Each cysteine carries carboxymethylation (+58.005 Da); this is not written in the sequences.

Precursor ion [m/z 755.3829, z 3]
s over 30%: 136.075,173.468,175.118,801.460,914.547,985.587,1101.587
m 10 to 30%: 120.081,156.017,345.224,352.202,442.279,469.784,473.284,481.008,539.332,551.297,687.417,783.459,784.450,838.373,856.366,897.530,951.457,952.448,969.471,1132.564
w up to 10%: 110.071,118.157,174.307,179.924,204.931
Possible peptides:
1) LTHSENSSLYM[+15.9949]ALNTLQAVR (very strong, 99%)
Mods: oxidation on M11
Error: +0.1 ppm
Explained intensity: 60%
Cleavages seen: 10 of 19
Source protein: Serine protease FAM111A (FAM111A, Q96PZ2)
Protein positions: 96-115
Species: Homo sapiens
Observed mass: 2263.127 Da
Order taken from the database: L1-H3, S4-S8, Y10-M11, T15-L16, A18-V19
Fragment ions:
y1: 175.12
y3: 345.22
y4: 473.28
y6: 687.42
y7: 801.46
y8: 914.55
y9: 985.59
b3: 352.20
b8: 856.37
b9: 969.47
y7-H2O: 783.46
y8-NH3: 897.53
b8-H2O: 838.37
b9-H2O: 951.46
b9-NH3: 952.45
imm. H: 110.07
imm. Y: 136.08

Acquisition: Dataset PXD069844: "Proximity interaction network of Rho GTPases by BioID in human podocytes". The sample under study is from Homo sapiens. Digested with trypsin. Instrument of acquisition: Orbitrap Fusion.